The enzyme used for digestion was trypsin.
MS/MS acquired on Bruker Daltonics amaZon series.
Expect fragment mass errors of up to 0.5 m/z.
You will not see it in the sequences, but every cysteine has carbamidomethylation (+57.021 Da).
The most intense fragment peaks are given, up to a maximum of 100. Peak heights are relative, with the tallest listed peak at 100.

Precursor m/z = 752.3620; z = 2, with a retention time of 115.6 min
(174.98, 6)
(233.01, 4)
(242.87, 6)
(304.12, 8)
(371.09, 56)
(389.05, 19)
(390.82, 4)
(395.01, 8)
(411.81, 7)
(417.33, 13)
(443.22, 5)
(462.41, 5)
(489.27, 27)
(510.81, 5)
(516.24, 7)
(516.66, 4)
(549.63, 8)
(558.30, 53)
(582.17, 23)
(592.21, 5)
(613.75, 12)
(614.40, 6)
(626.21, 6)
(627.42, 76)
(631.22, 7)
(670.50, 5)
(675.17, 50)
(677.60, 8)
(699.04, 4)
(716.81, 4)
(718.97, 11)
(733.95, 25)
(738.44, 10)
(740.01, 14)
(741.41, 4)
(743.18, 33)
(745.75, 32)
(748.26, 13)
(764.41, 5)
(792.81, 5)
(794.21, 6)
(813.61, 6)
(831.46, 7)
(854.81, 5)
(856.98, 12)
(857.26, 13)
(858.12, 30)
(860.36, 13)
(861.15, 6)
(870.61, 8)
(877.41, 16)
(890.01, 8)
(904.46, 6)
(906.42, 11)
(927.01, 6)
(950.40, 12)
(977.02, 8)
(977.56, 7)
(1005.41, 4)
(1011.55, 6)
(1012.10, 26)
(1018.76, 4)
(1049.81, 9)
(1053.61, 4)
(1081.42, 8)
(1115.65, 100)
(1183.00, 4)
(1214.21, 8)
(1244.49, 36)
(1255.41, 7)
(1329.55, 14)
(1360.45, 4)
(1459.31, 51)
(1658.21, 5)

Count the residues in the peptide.
12 residues in total.

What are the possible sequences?
EMQPDFEPILER (99%)

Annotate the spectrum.
304.12 y2+, 417.33 y3+, 627.42 y5+, 1115.65 y9+, 558.30 y9++, 389.05 b3+, 748.26 b6+, 877.41 b7+, 1329.55 b11+, 738.44 y6-H2O+, 371.09 b3-H2O+, 860.36 b7-NH3+, 233.01 a2+, 743.18 parent-H2O++

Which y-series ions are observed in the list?
y2, y3, y5 and y9.

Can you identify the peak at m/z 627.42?
Peak m/z 627.42 -> y5+: the last 5 residues (PILER), charge 1+.

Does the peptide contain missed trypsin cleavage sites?
Count: 0.